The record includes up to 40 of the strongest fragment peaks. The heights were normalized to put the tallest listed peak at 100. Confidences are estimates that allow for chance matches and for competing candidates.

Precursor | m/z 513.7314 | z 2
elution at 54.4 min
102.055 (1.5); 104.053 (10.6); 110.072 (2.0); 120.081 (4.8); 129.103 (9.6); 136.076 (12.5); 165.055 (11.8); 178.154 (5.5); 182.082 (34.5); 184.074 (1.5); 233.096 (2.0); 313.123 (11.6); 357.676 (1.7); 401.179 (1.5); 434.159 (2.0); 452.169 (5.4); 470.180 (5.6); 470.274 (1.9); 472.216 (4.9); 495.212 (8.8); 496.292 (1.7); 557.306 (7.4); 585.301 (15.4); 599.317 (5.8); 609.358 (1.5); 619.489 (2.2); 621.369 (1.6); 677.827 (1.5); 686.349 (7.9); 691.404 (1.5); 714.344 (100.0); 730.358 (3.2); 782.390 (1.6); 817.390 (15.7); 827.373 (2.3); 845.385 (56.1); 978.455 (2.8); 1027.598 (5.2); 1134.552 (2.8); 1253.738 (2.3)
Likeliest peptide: DERAIEMY
Probability: 99%
Calculated monoisotopic mass: 1025.4488 Da
Matched intensity: 76%
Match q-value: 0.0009
Protein match: Phosducin-like protein 3 (PDCL3, Q9H2J4)
Protein positions: 67-74
Organism: Homo sapiens
Order not shown by the fragments: D1-E2
Explained peaks:
102.055 (1.5) "immonium E"; 104.053 (10.6) "immonium M"; 110.072 (2.0) "?"; 120.081 (4.8) "?"; 129.103 (9.6) "?"; 136.076 (12.5) "immonium Y"; 165.055 (11.8) "?"; 178.154 (5.5) "?"; 182.082 (34.5) "y1"; 184.074 (1.5) "?"; 233.096 (2.0) "?"; 313.123 (11.6) "y2"; 357.676 (1.7) "b6++"; 401.179 (1.5) "b3"; 434.159 (2.0) "?"; 452.169 (5.4) "?"; 470.180 (5.6) "?"; 470.274 (1.9) "ERAI internal"; 472.216 (4.9) "b4"; 495.212 (8.8) "?"; 496.292 (1.7) "?"; 557.306 (7.4) "a5"; 585.301 (15.4) "b5"; 599.317 (5.8) "?"; 609.358 (1.5) "?"; 619.489 (2.2) "?"; 621.369 (1.6) "?"; 677.827 (1.5) "?"; 686.349 (7.9) "a6"; 691.404 (1.5) "?"; 714.344 (100.0) "b6"; 730.358 (3.2) "?"; 782.390 (1.6) "y6"; 817.390 (15.7) "a7"; 827.373 (2.3) "b7-H2O"; 845.385 (56.1) "b7"; 978.455 (2.8) "?"; 1027.598 (5.2) "?"; 1134.552 (2.8) "?"; 1253.738 (2.3) "?"

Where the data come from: Source species: Homo sapiens. Experimental condition: strain: HCT116; material: colon cancer cells. The samples were not digested with a protease. Measured on Orbitrap Fusion Lumos.